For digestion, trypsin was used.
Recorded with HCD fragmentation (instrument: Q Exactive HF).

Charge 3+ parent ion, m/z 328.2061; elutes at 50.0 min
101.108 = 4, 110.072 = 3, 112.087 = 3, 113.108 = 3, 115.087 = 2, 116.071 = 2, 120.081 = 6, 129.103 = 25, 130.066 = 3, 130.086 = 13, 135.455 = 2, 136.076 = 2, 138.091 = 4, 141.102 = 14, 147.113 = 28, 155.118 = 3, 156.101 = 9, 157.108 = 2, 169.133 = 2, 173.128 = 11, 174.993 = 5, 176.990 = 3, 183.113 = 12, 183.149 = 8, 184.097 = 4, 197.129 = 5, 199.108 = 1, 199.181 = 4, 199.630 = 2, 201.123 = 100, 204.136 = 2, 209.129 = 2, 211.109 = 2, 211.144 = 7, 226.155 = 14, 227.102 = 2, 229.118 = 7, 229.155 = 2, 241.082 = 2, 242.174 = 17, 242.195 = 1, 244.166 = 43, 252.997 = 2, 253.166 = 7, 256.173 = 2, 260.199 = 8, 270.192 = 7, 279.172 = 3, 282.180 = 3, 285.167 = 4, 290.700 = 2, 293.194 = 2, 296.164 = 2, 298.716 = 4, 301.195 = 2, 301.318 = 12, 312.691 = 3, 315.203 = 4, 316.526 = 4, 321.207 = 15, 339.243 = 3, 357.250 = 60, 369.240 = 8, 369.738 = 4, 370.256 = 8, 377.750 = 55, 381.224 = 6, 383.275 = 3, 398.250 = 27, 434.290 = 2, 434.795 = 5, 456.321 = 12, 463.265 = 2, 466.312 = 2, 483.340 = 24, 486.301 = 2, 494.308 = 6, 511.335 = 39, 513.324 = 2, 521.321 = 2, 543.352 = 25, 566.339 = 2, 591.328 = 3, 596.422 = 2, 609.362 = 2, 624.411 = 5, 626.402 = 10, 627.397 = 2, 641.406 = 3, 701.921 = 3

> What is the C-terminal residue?
The residue is lysine (K).

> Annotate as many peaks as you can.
{"y1": 147.113, "y2": 244.166, "y3": 357.250, "y5": 641.406, "y5²⁺": 321.207, "y6²⁺": 377.750, "y7²⁺": 434.290, "b2": 229.118, "y1-H2O": 129.103, "y1-NH3": 130.086, "y2-H2O": 226.155, "y5-NH3²⁺": 312.691, "y6-NH3²⁺": 369.240, "b2-H2O": 211.109, "a2": 201.123, "int LP-CO": 183.149, "int LP": 211.144, "int IR": 270.192, "int RQ": 285.167, "int LIR": 383.275, "int IRQ": 398.250, "int LIRQ": 511.335, "immonium K": 101.108, "immonium R-NH3": 112.087}

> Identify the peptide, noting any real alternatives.
DLIRQLPK, 90%; else RIQLPLDK, 5%

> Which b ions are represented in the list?
b2.

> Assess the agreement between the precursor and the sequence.
The calculated m/z equals 328.2063; accordingly, the error equals -0.7 ppm.

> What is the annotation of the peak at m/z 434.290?
The ion observed at m/z 434.290 is y7²⁺. It represents the last 7 residues (LIRQLPK), charge 2+.